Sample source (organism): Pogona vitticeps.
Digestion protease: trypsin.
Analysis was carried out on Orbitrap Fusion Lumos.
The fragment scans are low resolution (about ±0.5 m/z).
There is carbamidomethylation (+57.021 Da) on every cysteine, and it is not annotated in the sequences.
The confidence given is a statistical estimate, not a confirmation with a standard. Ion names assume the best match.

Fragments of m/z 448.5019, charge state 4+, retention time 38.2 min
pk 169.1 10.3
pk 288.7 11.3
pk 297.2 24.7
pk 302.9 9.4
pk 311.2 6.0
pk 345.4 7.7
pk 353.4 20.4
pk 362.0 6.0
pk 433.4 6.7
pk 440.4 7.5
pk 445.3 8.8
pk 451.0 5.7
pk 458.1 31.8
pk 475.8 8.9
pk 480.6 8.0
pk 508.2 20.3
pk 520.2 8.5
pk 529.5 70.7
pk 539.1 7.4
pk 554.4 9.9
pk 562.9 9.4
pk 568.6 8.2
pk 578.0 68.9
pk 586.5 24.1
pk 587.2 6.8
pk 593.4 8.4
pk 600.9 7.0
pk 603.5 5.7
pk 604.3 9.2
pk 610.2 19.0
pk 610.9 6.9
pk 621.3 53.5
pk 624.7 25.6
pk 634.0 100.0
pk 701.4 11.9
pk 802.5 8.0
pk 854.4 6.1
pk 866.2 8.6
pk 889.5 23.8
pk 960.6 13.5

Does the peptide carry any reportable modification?
The answer is no.

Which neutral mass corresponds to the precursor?
In daltons, 1789.978, from (m/z − 1.00728) × 4.

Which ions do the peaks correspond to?
701.4,y_8
802.5,y_9
889.5,y_10
445.3,y_10++
297.2,y_10+++
960.6,y_11
480.6,y_11++
529.5,y_12++
353.4,y_12+++
508.2,b_5
621.3,b_6
311.2,b_6++
610.2,b_13++
604.3,b_6-NH3
600.9,b_13-H2O++
593.4,a_6

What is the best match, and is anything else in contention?
GAHQNIIPASTGAAKAVGK
Reliability: 99%
Alternatives: none in contention